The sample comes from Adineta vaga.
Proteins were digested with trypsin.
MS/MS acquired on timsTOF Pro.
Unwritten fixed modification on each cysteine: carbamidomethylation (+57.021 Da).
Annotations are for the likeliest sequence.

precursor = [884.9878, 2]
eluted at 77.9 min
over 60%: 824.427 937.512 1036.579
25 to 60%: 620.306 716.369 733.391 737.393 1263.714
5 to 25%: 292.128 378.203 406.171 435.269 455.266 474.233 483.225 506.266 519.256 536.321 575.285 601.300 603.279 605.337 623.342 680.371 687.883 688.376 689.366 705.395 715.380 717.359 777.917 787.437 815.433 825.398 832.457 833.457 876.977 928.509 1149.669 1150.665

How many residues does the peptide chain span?
It contains 16 residues.

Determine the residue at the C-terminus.
R = arginine.

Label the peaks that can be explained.
- y10, 1036.579
- y8, 824.427
- y9, 937.512
- b6, 733.391
- y7, 737.393
- b6-NH3, 716.369
- b5, 620.306
- y12, 1263.714
- b5-NH3, 603.279
- y6, 680.371
- y14 2+, 777.917
- y11 isotope, 1150.665
- a6, 705.395
- internal YQ, 292.128
- internal YQN, 406.171
- b7, 832.457
- y11, 1149.669
- b4, 506.266
- b6-H2O, 715.380
- internal LYQN, 519.256
- b7-NH3, 815.433
- y3, 435.269
- b3, 378.203
- b8-NH3, 928.509
- y5, 623.342
- y13-NH3 2+, 687.883
- y4, 536.321
- y5-H2O, 605.337

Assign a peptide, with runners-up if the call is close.
TLYQNIVLSGGSTLFR
Confidence: 99%

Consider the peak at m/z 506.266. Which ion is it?
The peak at m/z 506.266 comes from b4, that is, the first 4 residues (TLYQ), charge 1+.

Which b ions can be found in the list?
b3, b4, b5, b6 and b7.

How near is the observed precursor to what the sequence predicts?
Compared with the calculated m/z (884.9832), the error amounts to +5.1 ppm.

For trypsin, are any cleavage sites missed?
None.